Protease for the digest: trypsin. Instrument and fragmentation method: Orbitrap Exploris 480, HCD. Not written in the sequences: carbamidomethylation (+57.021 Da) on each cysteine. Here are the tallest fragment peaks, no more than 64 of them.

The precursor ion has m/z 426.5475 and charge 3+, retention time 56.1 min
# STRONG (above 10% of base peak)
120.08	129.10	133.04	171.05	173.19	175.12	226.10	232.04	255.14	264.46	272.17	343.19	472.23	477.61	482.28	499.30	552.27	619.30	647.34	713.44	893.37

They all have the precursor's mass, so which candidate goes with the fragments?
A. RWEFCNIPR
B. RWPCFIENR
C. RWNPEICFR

Selected: A, RWEFCNIPR. How many b and y ions match? 7 for A, 2 for B and 2 for C.

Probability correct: 99%
Peaks accounted for: y1 175.12; y2 272.17; y4 499.30; b2 343.19; b3 472.23; b4 619.30; b6 893.37; y2-NH3 255.14; y4-NH3 482.28; immonium F 120.08; immonium C(cam) 133.04